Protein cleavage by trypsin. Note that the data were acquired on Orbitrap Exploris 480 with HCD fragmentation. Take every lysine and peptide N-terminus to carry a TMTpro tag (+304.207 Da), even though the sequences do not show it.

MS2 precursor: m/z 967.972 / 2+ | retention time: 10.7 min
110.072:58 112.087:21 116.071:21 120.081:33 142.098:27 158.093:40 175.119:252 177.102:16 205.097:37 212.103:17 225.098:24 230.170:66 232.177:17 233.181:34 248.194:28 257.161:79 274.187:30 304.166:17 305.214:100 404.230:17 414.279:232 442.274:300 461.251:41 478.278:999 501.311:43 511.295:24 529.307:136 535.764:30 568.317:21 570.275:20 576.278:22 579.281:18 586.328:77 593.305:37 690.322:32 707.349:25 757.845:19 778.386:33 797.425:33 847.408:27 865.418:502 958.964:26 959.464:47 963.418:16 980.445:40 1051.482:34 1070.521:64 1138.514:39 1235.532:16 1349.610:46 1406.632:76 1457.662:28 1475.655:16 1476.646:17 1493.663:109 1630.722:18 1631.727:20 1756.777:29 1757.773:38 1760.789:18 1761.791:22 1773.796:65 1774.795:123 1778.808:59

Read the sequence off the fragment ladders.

Precursor m/z 967.972, charge 2+, neutral mass 1933.929 Da.

Here is the y series, read from the C-terminus and starting from water plus a proton (19.018):
y1 175.119: +156.101 = R
y2 274.187: +99.068 = V
y4 478.278: +204.091 = a gap consistent with F + G
y5 593.305: +115.027 = D
y6 707.349: +114.044 = N
y7 778.386: +71.037 = A
y8 865.418: +87.032 = S
y9 980.445: +115.027 = D
y10 1051.482: +71.037 = A
y11 1138.514: +87.032 = S
y13 1349.610: +211.096 = a gap consistent with N + P
y14 1406.632: +57.022 = G
y15 1493.663: +87.031 = S
Delta (MH+ - last y): 441.27 = H with the terminal +304.21

b-ion series, N-terminus onward, starting at 1.007 (a proton):
b1 442.274: +441.267 = H with the terminal +304.21
b2 529.307: +87.033 = S
b3 586.328: +57.021 = G
b5 797.425: +211.097 = a gap consistent with N + P
b? 1070.521: +273.096 = a gap consistent with S + W
b? 1457.662: +387.141 = a stretch that the mass alone does not identify

Partial sequence: HSG[211.097 Da]SADSAND[204.091 Da]VR.

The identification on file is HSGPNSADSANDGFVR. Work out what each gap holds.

211.097 = PN (calculated 211.096)
204.091 = GF (calculated 204.090)
The whole peptide comes to 1933.920 Da, against 1933.929 measured.

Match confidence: confident, 99%
Fragment assignments:
110.072 → immonium H
112.087 → immonium R-NH3
120.081 → immonium F
158.093 → y1-NH3
175.119 → y1
177.102 → internal-GF-CO
205.097 → internal-GF
212.103 → internal-PN
257.161 → y2-NH3
274.187 → y2
304.166 → internal-GFV
305.214 → cleaved tag
404.230 → y3-NH3
414.279 → a1
442.274 → b1
461.251 → y4-NH3
478.278 → y4
501.311 → a2
511.295 → b2-H2O
529.307 → b2
535.764 → b8 2+
568.317 → b3-H2O
570.275 → b9-H2O 2+
576.278 → y5-NH3
579.281 → b9 2+
586.328 → b3
593.305 → y5
690.322 → y6-NH3
707.349 → y6
757.845 → b13 2+
778.386 → y7
797.425 → b5
847.408 → y8-H2O
865.418 → y8
958.964 → precursor-H2O 2+
959.464 → precursor-NH3 2+
963.418 → y9-NH3
980.445 → y9
1051.482 → y10
1070.521 → b8
1138.514 → y11
1235.532 → y12-NH3
1349.610 → y13
1406.632 → y14
1457.662 → b12
1475.655 → y15-H2O
1476.646 → y15-NH3
1493.663 → y15